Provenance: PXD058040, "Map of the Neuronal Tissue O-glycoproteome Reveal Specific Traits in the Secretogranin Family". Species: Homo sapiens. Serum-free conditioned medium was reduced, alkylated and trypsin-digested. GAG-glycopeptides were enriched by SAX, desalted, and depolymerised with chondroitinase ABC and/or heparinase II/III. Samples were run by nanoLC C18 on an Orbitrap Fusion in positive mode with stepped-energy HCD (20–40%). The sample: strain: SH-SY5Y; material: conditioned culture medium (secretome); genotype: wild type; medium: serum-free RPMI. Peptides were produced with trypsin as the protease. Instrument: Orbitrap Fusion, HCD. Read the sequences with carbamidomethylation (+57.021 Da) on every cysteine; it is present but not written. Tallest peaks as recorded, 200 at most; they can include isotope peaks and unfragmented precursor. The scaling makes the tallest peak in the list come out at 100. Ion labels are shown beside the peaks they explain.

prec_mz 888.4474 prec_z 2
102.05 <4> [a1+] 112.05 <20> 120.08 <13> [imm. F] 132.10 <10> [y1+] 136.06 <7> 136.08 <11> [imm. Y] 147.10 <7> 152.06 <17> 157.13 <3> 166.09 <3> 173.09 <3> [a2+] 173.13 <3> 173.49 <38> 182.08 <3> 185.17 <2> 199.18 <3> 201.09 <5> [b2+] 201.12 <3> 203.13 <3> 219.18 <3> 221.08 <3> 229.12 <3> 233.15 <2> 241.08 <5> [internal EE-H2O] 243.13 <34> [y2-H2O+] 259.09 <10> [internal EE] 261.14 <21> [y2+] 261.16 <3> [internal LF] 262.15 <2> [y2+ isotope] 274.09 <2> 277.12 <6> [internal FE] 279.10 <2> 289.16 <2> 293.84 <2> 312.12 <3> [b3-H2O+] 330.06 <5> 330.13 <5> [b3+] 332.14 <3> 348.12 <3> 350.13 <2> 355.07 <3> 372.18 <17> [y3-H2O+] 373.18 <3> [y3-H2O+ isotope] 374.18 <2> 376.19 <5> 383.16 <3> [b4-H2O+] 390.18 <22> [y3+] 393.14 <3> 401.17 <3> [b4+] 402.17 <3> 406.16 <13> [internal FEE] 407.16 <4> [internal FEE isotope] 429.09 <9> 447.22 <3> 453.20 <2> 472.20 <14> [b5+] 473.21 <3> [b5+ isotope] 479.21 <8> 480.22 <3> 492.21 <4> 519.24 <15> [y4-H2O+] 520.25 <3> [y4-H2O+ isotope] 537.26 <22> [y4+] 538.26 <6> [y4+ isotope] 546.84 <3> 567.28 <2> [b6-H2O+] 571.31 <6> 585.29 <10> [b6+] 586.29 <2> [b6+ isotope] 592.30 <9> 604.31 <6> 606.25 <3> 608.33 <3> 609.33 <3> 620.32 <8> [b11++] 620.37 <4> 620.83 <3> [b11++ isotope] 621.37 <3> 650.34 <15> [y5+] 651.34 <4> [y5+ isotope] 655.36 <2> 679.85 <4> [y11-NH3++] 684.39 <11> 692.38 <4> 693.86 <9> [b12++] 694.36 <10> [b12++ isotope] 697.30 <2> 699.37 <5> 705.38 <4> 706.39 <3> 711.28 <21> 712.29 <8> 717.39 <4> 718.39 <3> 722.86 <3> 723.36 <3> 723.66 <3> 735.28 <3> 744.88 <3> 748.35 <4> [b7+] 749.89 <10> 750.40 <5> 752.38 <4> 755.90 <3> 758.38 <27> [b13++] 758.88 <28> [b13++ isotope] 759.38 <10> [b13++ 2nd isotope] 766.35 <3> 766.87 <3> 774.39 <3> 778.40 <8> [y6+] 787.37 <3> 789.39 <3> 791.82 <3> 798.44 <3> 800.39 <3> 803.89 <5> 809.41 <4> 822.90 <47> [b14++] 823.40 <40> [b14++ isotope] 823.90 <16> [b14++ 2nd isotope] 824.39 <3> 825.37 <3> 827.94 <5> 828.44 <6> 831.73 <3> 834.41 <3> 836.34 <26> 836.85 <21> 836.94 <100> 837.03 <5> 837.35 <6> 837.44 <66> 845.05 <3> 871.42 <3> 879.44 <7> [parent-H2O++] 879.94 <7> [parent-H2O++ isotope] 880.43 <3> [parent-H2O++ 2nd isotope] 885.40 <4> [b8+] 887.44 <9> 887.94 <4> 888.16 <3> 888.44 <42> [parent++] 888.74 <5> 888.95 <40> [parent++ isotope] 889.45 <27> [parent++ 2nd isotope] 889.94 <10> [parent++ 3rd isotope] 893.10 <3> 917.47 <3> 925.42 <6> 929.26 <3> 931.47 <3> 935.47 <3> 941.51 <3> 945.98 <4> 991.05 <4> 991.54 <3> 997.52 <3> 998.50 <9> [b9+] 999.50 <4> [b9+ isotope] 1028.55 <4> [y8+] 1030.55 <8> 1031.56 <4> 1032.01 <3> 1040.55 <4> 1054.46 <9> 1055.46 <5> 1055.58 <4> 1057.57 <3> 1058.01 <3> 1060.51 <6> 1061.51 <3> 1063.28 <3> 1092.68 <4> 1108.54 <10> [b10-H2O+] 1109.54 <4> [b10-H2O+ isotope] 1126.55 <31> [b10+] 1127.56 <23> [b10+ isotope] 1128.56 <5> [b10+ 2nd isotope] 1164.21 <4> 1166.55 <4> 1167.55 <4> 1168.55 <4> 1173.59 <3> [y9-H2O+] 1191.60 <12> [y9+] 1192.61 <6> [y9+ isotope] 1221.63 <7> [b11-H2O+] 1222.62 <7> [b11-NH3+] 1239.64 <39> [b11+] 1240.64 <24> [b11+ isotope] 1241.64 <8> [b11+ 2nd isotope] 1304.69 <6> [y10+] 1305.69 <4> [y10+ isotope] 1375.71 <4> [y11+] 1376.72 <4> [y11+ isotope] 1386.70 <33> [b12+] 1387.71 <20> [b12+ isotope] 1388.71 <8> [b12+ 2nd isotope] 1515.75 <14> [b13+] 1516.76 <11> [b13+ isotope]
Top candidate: EAEAAIYHLQLFEEL
Estimated confidence: secure, 98%
Mods: none
Elemental formula: C82H122N18O26
Calculated monoisotopic mass: 1774.8778 Da
Error: +1.4 ppm
Species: Homo sapiens
Precursor neutral mass: 1774.880 Da
Cleavage: one end was not made by the enzyme